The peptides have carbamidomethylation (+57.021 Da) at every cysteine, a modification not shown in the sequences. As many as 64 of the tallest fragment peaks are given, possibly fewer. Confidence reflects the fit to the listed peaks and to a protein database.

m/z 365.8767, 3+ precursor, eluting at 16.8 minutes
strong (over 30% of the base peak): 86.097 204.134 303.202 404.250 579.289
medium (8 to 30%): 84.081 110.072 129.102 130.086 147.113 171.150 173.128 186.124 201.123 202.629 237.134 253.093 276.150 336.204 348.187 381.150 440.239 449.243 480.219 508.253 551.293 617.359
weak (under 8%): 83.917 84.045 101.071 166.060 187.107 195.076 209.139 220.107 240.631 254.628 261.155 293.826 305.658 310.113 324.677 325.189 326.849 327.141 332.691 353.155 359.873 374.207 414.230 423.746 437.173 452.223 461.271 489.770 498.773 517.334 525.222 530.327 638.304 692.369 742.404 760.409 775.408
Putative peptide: VVHDGALTVGK
Estimated probability: 99%
Molecular formula: C48H82N14O15; Cleavages seen: 9 of 10; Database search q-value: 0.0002; Protein: Farnesoic acid O-methyl transferase domain-containing protein (PSYICH_LOCUS7491, A0A9P0CVC4); Location: 270-280; Protein's organism: Psylliodes chrysocephalus; Observed mass: 1094.608 Da
Assignments:
84.081: imm K-NH3
86.097: imm L/I
110.072: imm H
129.102: y1-H2O
130.086: y1-NH3
147.113: y1
171.150: a2
173.128: int. TV-CO
186.124: y2-H2O
187.107: y2-NH3
201.123: int. TV
202.629: y4(2+)
204.134: y2
209.139: int. VH-CO
237.134: int. VH
253.093: int. HD
254.628: b5(2+)
303.202: y3
310.113: int. HDG
336.204: b3
359.873: prec-H2O(3+)
381.150: int. HDGA
404.250: y4
440.239: y9-H2O(2+)
449.243: y9(2+)
489.770: y10-H2O(2+)
498.773: y10(2+)
508.253: b5
517.334: y5
551.293: a6
579.289: b6
692.369: b7
742.404: y8-H2O
775.408: b8-H2O

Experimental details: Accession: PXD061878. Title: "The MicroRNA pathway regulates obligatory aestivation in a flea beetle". The sample under study is from Psylliodes chrysocephalus. Conditions of this sample: material: whole body, adult females (pool of 4). The proteins had been digested by trypsin. Note that the data were acquired on Q Exactive with HCD fragmentation.